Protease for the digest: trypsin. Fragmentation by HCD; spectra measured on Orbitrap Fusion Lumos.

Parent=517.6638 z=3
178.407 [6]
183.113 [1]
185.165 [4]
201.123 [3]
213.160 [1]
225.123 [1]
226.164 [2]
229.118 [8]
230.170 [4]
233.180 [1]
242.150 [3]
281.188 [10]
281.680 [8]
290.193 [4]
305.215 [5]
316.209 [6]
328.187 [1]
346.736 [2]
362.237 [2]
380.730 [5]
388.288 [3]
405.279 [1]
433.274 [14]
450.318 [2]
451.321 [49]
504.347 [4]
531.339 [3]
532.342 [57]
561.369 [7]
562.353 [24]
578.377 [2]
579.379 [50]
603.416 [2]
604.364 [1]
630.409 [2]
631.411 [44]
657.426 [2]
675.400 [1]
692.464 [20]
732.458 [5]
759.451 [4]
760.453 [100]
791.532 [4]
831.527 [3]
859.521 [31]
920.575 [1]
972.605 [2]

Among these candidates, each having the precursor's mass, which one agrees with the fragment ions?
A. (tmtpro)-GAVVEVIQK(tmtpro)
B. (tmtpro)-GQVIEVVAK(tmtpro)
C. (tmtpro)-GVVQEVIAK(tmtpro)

A, sequence (tmtpro)-GAVVEVIQK(tmtpro). b and y ions that find a matching peak: 15 for A, 4 for B and 3 for C.

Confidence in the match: 0.99
Identified fragments: 451.321 (y1) | 226.164 (y1(2+)) | 579.379 (y2) | 290.193 (y2(2+)) | 692.464 (y3) | 346.736 (y3(2+)) | 791.532 (y4) | 920.575 (y5) | 362.237 (b1) | 433.274 (b2) | 532.342 (b3) | 631.411 (b4) | 760.453 (b5) | 859.521 (b6) | 972.605 (b7) | 561.369 (y2-H2O) | 562.353 (y2-NH3) | 281.680 (y2-NH3(2+)) | 405.279 (a2) | 504.347 (a3) | 603.416 (a4) | 732.458 (a5) | 831.527 (a6) | 185.165 (internal VI-CO) | 201.123 (internal VE-CO) | 213.160 (internal VI) | 229.118 (internal VE) | 242.150 (internal IQ) | 328.187 (internal VVE) | 305.215 (whole tag)